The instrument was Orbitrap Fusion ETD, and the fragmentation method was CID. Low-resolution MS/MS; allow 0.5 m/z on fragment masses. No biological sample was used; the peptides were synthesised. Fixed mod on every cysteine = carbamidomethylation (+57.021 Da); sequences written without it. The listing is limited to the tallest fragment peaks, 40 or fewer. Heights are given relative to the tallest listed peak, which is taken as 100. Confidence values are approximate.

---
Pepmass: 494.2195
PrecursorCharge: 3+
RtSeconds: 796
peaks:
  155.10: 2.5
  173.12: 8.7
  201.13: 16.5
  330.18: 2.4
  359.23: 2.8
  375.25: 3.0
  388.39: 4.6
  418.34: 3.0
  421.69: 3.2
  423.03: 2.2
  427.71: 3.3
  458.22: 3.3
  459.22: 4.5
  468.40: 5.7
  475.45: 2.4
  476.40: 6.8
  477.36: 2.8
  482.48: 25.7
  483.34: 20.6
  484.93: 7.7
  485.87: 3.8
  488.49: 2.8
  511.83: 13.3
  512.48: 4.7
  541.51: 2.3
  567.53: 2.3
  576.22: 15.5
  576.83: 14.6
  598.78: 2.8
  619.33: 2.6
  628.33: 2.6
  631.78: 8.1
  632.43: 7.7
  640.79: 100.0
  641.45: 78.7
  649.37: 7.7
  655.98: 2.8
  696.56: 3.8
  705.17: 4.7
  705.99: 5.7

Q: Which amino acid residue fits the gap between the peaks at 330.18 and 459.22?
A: The interval measures 129.04 and matches glutamate (E), residue mass 129.04.

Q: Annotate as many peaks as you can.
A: y10++ (640.79), b2 (201.13), y9++ (576.22), y8++ (511.83), a2 (173.12), y10-H2O++ (631.78), y7++ (468.40), y6++ (388.39), b4 (459.22), y3 (375.25), y5 (619.33), b3 (330.18)

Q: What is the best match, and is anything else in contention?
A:
* AEEESCREDVTR | 0.99